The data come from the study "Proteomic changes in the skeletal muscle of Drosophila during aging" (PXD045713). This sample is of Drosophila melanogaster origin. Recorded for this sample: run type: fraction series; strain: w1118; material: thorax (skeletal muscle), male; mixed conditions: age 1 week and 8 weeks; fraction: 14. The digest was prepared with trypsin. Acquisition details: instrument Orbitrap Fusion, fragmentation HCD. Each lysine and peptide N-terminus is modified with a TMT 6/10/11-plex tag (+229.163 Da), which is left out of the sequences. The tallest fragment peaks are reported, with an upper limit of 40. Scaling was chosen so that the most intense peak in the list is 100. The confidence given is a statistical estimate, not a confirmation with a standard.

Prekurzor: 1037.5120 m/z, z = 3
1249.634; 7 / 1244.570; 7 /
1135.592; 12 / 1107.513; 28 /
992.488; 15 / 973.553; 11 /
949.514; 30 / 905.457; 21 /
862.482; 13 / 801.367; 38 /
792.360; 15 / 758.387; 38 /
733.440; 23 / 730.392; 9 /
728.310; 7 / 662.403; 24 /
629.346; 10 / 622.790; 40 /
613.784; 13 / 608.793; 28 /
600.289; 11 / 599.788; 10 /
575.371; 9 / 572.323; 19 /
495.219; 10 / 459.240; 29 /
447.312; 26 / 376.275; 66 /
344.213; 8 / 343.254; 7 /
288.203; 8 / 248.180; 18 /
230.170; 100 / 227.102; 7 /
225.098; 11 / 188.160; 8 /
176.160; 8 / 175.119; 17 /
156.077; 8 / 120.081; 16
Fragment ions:
y1	376.275
y2	447.312
y3	575.371
y4	662.403
y5	733.440
y6	862.482
y7	949.514
y8	1135.592
y9	1249.634
b1	344.213
b2	459.240
b3	572.323
b4	629.346
b5	758.387
b6	905.457
b7	992.488
b8	1107.513
b9	1244.570
b9²⁺	622.790
b12²⁺	801.367
b9-H2O²⁺	613.784
b12-H2O²⁺	792.360
a5	730.392
int DHLE	495.219
immonium F	120.081
tag ion	230.170
First choice: NDIGEFSDHLEDLFNWSEASQAK
Certainty: 99%
Could also be: none close
PTMs: only the fixed ones
Calculated mass: 3109.5035 Da
Precursor error: +3.4 ppm
Intensity explained: 80%
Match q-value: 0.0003